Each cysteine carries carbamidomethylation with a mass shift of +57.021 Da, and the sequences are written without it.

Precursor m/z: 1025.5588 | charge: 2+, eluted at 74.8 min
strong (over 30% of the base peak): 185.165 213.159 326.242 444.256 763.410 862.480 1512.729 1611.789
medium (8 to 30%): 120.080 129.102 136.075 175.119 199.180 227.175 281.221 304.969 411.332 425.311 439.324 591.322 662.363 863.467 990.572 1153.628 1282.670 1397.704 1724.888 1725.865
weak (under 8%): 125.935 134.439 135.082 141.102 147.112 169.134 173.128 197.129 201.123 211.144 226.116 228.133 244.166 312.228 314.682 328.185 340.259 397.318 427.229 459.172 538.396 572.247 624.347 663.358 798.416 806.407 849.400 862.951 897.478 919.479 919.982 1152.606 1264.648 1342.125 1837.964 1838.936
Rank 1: VLLLVDDEYKVTAFPATR
Estimated confidence: firm, 99%
Competing matches: n/a
Precursor error: -5.7 ppm
Share of listed intensity explained: 83%
From protein: ER membrane protein complex subunit 1 (Emc1, Q8C7X2)
Protein positions: 643-660
Taxon: Mus musculus
Neutral mass: 2049.103 Da
Residues the ladder does not order: V1-L2, P15-T17
Peaks accounted for: 120.080 = immonium F | 136.075 = immonium Y | 173.128 = VT-CO internal | 175.119 = y1 | 185.165 = a2 | 199.180 = LL-CO internal | 201.123 = VT internal | 213.159 = b2 | 227.175 = LL internal | 326.242 = b3 | 328.185 = LVD internal | 340.259 = LLL internal | 411.332 = a4 | 427.229 = y4-NH3 | 439.324 = b4 | 444.256 = y4 | 459.172 = VDDE internal | 538.396 = b5 | 591.322 = y5 | 662.363 = y6 | 763.410 = y7 | 806.407 = y14^2 | 862.480 = y8 | 862.951 = y15^2 | 897.478 = b8 | 919.479 = y16^2 | 919.982 = y16^2 M+1 | 990.572 = y9 | 1153.628 = y10 | 1264.648 = y11-H2O | 1282.670 = y11 | 1397.704 = y12 | 1512.729 = y13 | 1611.789 = y14 | 1724.888 = y15 | 1837.964 = y16

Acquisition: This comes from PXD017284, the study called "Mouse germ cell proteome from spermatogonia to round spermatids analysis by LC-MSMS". The sample is from Mus musculus. Experimental condition: material: male germ cells; fraction: fraction 4. The protease here was trypsin. Run on Q Exactive HF, fragmented with HCD.